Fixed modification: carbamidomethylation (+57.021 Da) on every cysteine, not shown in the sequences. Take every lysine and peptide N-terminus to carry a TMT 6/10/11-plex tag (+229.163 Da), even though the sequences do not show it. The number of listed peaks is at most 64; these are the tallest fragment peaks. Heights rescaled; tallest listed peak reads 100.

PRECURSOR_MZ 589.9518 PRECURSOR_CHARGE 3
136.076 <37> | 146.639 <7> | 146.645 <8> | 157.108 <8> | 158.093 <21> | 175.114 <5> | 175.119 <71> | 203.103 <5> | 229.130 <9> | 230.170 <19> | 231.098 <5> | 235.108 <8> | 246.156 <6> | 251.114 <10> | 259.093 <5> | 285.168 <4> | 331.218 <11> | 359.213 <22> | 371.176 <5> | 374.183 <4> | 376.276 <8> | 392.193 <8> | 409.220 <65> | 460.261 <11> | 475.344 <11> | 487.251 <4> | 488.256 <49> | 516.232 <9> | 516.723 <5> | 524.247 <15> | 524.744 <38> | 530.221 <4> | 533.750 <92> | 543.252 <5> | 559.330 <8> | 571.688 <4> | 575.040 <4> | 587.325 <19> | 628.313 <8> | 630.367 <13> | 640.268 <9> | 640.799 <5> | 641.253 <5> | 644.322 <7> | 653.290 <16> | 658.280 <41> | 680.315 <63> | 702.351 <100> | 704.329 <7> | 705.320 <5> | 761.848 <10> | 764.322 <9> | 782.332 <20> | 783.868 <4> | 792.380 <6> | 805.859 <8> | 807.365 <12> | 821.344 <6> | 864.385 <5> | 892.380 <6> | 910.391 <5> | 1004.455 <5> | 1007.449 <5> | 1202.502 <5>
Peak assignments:
175.12,y1 +R
246.16,y2 +A
409.22,y3 +Y
524.25,y4 +D
653.29,y5 +E
782.33,y6 +E
533.75,y8++ +QR
640.80,y10++ +VD
705.32,y11++ +E
359.21,b1 +E
488.26,b2 +E
587.33,b3 +V
702.35,b4 +D
680.32,b9++
761.85,b10++ +Y
157.11,y1-H2O
158.09,y1-NH3
229.13,y2-NH3
392.19,y3-NH3
764.32,y6-H2O
524.74,y8-H2O++
331.22,a1
460.26,a2
559.33,a3
231.10,internal EE-CO
235.11,internal YA
259.09,internal EE
285.17,internal QR
530.22,internal REED
543.25,internal QREE
136.08,immonium Y
230.17,intact tag
Putative peptide: EEVDQREEDYAR 99%
Formula: C70[13C]4H115N20[15N]O29
Monoisotopic mass: 1766.8274 Da
Error: +3.5 ppm
Explained intensity: 76%
Protein's organism: Mus musculus
Measured neutral mass: 1766.834 Da

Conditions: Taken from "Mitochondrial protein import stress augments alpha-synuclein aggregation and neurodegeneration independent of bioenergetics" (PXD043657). Species: Mus musculus. The sample: material: spinal cord, Triton X-100 insoluble fraction; extract: 0.5% Triton X-100 insoluble fraction. The protein sample was treated with trypsin for digestion. MS used: Orbitrap Fusion Lumos.